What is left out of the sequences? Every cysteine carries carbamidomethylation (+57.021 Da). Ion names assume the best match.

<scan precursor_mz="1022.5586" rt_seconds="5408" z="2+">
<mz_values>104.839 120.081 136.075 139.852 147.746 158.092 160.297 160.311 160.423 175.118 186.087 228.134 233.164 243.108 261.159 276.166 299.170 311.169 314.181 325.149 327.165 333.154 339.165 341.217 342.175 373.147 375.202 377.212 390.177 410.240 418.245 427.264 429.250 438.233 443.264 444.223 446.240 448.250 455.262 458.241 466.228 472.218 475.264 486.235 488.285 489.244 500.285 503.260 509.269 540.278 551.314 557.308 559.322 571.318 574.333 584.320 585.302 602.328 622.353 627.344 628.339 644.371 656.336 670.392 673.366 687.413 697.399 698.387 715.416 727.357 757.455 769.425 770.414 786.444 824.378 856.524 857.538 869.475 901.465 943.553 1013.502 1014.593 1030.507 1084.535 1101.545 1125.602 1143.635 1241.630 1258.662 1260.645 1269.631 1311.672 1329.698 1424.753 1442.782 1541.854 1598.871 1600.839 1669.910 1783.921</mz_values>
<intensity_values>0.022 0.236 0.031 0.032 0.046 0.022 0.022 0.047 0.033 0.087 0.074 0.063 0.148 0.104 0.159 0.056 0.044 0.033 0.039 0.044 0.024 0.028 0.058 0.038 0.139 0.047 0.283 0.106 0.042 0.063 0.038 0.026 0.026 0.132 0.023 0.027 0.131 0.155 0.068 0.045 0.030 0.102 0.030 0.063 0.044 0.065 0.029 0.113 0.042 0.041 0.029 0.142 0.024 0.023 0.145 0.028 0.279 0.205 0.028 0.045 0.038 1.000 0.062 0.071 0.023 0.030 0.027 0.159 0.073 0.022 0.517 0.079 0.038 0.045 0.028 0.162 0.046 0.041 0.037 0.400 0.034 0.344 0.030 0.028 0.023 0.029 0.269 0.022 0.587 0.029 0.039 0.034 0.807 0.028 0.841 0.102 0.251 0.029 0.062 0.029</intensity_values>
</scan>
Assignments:
y1 +R	175.118
y2 +T	276.166
y3 +T	377.212
y4 +A	448.250
y6 +PV	644.371
y7 +L	757.455
y8 +V	856.524
y9 +S	943.553
y10 +A	1014.593
y11 +E	1143.635
y12 +D	1258.662
y13 +A	1329.698
y14 +L	1442.782
y15 +V	1541.854
y16 +G	1598.871
y17 +A	1669.910
b2 +FL	261.159
b3 +N	375.202
b4 +A	446.240
b5 +G	503.260
b6 +V	602.328
b7 +L	715.416
b8 +A	786.444
y1-NH3	158.092
y6-NH3	627.344
y12-NH3	1241.630
b5-NH3	486.235
b6-H2O	584.320
b6-NH3	585.302
b7-H2O	697.399
b7-NH3	698.387
b8-NH3	769.425
b11-NH3	1084.535
a2	233.164
a4	418.245
a5	475.264
a6	574.333
a7	687.413
int NA	186.087
int LN	228.134
int NAG	243.108
int LNA	299.170
int AGVL	341.217
int NAGV	342.175
imm. F	120.081
Proposed sequence: FLNAGVLADEASVLPVATTR [99%]
Molecular formula: C91H150N24O29; Calculated mass: 2043.1001 Da; Backbone bonds with an ion: 17 of 19; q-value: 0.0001; Neutral mass: 2043.103 Da

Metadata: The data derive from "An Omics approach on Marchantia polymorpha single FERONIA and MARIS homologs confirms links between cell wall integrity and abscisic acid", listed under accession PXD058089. The sample derives from Marchantia polymorpha. Conditions of this sample: run type: fraction series; material: thallus with rhizoids; pooled conditions: Tak-1, Tak-2, Mpfer-1, Mpmri-1; extract: strong cation exchange fractionation; fraction: SCX fraction 7. Digestion was done with trypsin. Fragmentation by HCD; spectra measured on Q Exactive Plus.